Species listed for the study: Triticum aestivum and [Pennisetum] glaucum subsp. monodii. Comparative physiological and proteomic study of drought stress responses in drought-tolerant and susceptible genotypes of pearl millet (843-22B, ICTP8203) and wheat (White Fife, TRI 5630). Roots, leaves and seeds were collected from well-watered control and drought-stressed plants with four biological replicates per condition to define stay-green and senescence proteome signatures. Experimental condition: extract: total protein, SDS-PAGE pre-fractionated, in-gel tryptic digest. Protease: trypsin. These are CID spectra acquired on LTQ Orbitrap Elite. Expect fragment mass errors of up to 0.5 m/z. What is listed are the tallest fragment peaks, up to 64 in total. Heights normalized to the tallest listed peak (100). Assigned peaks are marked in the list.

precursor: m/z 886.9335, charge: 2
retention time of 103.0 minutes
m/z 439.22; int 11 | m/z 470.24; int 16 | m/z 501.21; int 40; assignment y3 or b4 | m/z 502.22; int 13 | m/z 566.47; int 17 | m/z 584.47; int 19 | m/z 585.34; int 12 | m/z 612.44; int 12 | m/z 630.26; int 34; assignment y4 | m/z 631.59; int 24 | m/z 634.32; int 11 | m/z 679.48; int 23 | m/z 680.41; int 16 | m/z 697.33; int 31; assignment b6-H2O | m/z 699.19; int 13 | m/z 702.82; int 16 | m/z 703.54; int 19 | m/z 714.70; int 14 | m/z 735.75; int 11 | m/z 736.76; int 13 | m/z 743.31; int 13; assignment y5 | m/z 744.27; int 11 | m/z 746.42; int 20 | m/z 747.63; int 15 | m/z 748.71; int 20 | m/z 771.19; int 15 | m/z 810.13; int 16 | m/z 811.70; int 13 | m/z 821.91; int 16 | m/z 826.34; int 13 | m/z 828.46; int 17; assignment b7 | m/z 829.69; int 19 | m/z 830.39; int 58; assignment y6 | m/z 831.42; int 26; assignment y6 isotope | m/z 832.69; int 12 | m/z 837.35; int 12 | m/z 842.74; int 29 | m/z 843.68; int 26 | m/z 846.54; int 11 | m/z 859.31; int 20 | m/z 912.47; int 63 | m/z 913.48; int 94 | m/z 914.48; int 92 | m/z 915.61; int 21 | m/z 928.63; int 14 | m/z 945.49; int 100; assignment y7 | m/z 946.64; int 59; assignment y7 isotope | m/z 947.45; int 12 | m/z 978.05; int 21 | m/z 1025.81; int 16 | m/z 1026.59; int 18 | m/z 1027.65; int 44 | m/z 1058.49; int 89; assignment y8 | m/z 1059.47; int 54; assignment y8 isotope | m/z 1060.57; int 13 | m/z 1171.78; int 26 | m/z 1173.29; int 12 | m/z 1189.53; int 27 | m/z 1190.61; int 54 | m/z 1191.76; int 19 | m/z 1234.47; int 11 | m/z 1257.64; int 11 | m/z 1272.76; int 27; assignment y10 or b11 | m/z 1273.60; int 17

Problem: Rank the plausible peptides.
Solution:
1. ELEETLLDSIEYYR, 99%

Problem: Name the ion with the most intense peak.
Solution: What appears at m/z 945.49 is y7, namely the last 7 residues (DSIEYYR), charge 1+.

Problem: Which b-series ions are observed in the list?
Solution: b7.

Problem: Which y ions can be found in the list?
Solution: y4, y5, y6, y7 and y8.

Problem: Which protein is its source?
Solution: NAD-dependent epimerase/dehydratase domain-containing protein (LOC123104193, A0A3B6KKJ3, Triticum aestivum), residues 302 to 315; it is shared, with other genes numbering 3.